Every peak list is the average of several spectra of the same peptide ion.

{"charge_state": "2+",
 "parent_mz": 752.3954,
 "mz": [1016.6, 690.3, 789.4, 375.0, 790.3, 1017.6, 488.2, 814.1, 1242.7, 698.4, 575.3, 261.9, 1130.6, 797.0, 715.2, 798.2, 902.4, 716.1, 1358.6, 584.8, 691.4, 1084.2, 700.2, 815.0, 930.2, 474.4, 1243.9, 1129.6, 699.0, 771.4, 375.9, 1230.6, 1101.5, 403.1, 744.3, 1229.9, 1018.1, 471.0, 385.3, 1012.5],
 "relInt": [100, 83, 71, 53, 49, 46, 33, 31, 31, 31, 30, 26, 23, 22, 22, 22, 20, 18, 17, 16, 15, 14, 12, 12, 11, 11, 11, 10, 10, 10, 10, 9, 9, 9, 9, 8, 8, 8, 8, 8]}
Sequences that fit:
1. NM(ox)LINIVDTAQQK | 99%
Modified residues: oxidation on M2 | Theoretical neutral mass: 1502.7763 Da | Cleavages seen: 9 of 12 | Organism: Rattus norvegicus | Residues whose order the peaks leave open: N1-M2, Q11-K13
Peak identities:
y3 403.1
y4 474.4
y5 575.3
y6 690.3
y7 789.4
y8 902.4
y9 1016.6
y10 1129.6
y11 1242.7
b2 261.9
b3 375.0
b4 488.2
b6 715.2
b10 1101.5
y3-H2O 385.3
y7-H2O 771.4
b4-NH3 471.0
b9-H2O 1012.5
parent-NH3^2 744.3
b3 iso1 375.9
y6 iso1 691.4
y9 iso1 1017.6

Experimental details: The biological source of the sample is Rattus norvegicus. Fragmentation was carried out by CID. Low-resolution MS/MS; allow 0.5 m/z on fragment masses.